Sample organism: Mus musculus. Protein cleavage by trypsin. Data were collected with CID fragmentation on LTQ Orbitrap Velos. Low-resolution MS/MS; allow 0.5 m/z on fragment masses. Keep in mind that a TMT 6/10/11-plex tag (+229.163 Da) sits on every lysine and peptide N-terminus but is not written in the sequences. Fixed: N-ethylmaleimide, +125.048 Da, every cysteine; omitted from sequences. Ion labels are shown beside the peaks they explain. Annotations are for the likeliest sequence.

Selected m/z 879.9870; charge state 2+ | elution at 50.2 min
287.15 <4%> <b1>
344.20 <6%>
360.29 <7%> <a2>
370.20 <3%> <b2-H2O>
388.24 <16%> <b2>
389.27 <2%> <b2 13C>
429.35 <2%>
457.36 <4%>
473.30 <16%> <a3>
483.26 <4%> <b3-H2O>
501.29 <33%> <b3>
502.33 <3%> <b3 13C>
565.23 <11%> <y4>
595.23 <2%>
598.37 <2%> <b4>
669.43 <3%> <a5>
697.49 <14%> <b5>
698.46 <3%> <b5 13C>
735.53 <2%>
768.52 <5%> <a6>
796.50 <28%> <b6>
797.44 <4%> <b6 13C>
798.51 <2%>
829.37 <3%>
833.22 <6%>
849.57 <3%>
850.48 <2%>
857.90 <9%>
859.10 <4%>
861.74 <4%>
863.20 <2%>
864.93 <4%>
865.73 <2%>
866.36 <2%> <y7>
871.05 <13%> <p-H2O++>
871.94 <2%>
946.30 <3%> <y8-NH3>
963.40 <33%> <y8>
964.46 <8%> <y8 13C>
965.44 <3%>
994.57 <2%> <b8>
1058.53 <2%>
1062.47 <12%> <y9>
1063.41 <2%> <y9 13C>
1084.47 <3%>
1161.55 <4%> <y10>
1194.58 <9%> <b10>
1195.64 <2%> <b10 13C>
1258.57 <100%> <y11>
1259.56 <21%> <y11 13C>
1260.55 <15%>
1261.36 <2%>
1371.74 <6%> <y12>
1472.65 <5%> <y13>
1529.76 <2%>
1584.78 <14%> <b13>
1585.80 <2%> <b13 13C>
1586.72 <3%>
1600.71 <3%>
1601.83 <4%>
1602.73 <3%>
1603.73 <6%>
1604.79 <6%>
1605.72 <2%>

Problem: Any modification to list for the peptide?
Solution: No, none.

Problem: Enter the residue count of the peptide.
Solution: Length: 14 residues.

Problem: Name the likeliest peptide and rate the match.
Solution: GTIPVVPTAEFQDR (secure)

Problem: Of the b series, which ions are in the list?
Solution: b1, b2, b3, b4, b5, b6, b8, b10 and b13.

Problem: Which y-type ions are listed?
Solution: y4, y7, y8, y9, y10, y11, y12 and y13.

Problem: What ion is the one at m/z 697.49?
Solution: You are looking at b5 at m/z 697.49, which corresponds to the first 5 residues (GTIPV), charge 1+.

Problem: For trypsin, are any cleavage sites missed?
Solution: Zero.